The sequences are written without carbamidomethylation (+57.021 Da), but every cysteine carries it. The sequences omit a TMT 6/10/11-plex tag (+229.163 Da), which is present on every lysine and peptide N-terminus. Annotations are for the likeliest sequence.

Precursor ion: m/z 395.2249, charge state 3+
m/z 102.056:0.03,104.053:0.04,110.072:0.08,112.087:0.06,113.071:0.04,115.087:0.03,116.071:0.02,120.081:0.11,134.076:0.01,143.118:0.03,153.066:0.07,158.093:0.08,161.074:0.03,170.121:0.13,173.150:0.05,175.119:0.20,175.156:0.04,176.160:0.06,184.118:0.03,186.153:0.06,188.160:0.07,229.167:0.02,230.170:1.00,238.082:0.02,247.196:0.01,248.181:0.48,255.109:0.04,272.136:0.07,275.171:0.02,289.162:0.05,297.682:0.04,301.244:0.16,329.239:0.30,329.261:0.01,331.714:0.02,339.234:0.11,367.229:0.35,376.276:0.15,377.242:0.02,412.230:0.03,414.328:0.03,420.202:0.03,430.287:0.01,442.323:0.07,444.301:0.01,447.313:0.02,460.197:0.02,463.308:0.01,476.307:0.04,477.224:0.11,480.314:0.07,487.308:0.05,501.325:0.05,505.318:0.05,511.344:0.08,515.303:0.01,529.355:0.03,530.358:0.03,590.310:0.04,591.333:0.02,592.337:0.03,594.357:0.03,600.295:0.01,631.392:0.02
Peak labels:
  104.053 immonium M
  110.072 immonium H
  112.087 immonium R-NH3
  158.093 y1-NH3
  175.119 y1
  184.118 b1^2
  230.170 whole tag
  272.136 y2-NH3
  289.162 y2
  297.682 b3^2
  339.234 a1
  367.229 b1
  420.202 y3
  460.197 y4-NH3
  477.224 y4
  480.314 b2
  590.310 y5
  594.357 b3
Top hit: HLNLGMNR, firm, 99%
Mods: only the fixed ones
Precursor mass error: +2.9 ppm
Matched intensity: 48%
Cleavages seen: 7 of 7
Protein match: Ras suppressor protein 1 (Rsu1, Q01730)
Order taken from the database: none

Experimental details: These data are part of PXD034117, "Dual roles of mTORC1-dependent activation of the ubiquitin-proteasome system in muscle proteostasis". The origin of the sample is Mus musculus. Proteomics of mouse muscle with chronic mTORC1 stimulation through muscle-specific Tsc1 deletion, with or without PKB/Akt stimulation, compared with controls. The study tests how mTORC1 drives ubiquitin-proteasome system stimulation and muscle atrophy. Protein cleavage by trypsin. Instrument for these spectra: Q Exactive HF.